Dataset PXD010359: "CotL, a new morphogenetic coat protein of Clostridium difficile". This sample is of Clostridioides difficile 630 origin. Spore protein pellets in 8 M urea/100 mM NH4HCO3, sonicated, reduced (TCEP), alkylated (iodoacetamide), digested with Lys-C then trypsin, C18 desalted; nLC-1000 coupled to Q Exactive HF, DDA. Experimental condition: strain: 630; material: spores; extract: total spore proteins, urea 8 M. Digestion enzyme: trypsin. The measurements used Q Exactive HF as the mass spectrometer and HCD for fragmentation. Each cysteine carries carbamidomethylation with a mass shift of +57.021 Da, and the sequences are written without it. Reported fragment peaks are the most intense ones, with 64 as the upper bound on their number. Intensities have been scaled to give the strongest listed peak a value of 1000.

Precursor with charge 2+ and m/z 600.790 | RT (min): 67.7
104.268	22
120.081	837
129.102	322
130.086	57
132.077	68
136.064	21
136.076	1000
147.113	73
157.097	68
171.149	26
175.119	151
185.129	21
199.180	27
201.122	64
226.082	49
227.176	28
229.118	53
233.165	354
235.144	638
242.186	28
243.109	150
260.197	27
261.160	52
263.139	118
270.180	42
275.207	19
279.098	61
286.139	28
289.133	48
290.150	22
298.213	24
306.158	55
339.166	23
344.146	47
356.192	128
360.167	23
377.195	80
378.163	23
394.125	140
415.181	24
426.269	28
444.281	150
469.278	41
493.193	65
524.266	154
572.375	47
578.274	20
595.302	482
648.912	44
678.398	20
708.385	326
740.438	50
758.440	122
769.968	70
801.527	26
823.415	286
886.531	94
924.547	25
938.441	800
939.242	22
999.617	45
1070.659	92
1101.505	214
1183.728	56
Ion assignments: 120.081 [imm(F)] | 136.076 [imm(Y)] | 175.119 [y1] | 185.129 [internal-IA] | 201.122 [internal-DI-CO] | 229.118 [internal-DI] | 235.144 [a2] | 263.139 [b2] | 279.098 [internal-YD] | 289.133 [y2-NH3] | 290.150 [internal-AFA] | 306.158 [y2] | 344.146 [internal-DDI] | 360.167 [y3-NH3] | 377.195 [y3] | 378.163 [b3] | 394.125 [internal-YDD] | 415.181 [internal-DDIA] | 493.193 [b4] | 524.266 [y4] | 578.274 [y5-NH3] | 595.302 [y5] | 708.385 [y6] | 823.415 [y7] | 938.441 [y8] | 1101.505 [y9]
Assignment: VYDDIAFAMR [high]
Mods: none
Matched intensity: 69%
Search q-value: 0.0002
Source protein: ABC transporter ATP-binding protein (cbiO, Q18D67)
Protein's organism: Clostridioides difficile
Neutral mass: 1199.565 Da
Residues whose order the peaks leave open: none
Another precursor seems to contribute: FLNQLLALKGEKPSLK (3+), giving 147.113 [y1] | 260.197 [y2] | 261.160 [b2] | 444.281 [y4] | 572.375 [y5] | 758.440 [y7] | 886.531 [y8] | 999.617 [y9] | 1070.659 [y10]